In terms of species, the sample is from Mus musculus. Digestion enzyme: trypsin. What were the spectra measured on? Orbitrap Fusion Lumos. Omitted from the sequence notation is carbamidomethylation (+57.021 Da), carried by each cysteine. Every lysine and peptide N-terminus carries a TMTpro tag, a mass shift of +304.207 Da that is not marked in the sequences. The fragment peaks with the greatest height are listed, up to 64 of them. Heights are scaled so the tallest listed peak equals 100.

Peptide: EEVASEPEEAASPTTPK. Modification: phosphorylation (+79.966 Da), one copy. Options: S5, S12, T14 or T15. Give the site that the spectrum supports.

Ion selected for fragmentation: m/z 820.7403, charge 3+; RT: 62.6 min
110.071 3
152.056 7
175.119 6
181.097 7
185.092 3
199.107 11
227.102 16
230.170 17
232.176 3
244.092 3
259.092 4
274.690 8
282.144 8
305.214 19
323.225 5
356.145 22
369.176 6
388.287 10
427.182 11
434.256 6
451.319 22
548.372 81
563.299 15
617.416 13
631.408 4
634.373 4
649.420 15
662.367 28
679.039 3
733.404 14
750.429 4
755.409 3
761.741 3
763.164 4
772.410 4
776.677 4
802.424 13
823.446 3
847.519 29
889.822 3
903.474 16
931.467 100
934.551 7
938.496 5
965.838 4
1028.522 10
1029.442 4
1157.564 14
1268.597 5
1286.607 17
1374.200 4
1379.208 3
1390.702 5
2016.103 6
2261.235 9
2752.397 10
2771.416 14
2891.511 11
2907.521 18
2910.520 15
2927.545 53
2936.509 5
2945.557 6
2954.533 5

Placement on S5 fits y6 at 934.551 and b6 at 1029.442; placement on S12 does not. y5 at 847.519, y6 at 934.551 and b6 at 1029.442 can be explained by S5 but not by T14. y3 at 649.420, y5 at 847.519 and y6 at 934.551 can be explained by S5 but not by T15. The position is S5, as in EEVAS[+79.9663]EPEEAASPTTPK.

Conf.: firm, 99%
Peak labels: int(PT-H2O) = 181.097, int(SP) = 185.092, int(PT) = 199.107, int(EP) = 227.102, int(EE) = 259.092, y2(2+) = 274.690, cleaved tag = 305.214, int(EPE) = 356.145, int(PEEA) = 427.182, b1 = 434.256, y1 = 451.319, y2 = 548.372, b2 = 563.299, y3-H2O = 631.408, a3 = 634.373, y3 = 649.420, b3 = 662.367, b4 = 733.404, b5-H3PO4 = 802.424, y5 = 847.519, b6-H3PO4 = 931.467, y6 = 934.551, b7-H3PO4 = 1028.522, b6 = 1029.442, b8-H3PO4 = 1157.564, b9-H3PO4 = 1286.607